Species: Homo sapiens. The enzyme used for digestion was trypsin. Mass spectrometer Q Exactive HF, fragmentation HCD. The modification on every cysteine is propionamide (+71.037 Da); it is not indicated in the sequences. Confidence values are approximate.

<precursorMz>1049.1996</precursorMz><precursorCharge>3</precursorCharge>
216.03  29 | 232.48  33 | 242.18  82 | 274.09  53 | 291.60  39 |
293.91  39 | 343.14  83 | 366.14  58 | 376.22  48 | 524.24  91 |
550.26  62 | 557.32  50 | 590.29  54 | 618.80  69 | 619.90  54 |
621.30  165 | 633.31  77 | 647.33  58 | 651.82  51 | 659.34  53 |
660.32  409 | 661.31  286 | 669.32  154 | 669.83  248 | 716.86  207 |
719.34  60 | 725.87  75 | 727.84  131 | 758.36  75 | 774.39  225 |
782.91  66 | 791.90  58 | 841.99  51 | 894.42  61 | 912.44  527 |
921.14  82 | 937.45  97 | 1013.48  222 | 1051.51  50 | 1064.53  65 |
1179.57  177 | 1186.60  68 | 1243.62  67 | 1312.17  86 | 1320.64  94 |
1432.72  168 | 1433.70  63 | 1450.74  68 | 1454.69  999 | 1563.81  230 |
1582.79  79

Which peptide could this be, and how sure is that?
ALSDHHIYLEGTLLKPNMVTPGHACTQK (99%)

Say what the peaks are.
242.18 (internal-LK); 343.14 (internal-PNM); 376.22 (y3); 524.24 (b5); 550.26 (y4); 590.29 (b10 2+); 618.80 (b11 2+); 621.30 (y5); 633.31 (a6); 660.32 (b12-H2O 2+); 661.31 (b6); 669.32 (b12 2+); 669.83 (b12 2+ iso1); 716.86 (b13-H2O 2+); 719.34 (y13-NH3 2+); 725.87 (b13 2+); 727.84 (y13 2+); 758.36 (y6); 774.39 (b7); 791.90 (y14 2+); 894.42 (y8-H2O); 912.44 (y8); 937.45 (b8); 1013.48 (y9); 1179.57 (b10); 1186.60 (y21 2+); 1432.72 (b13-H2O); 1450.74 (b13); 1454.69 (y13); 1563.81 (b14); 1582.79 (y14)

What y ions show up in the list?
y3, y4, y5, y6, y8, y9, y13, y14 and y21.

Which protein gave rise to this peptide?
Fructose-bisphosphate aldolase A (ALDOA, P04075), residues 216 to 243.

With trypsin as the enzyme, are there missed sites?
None were missed.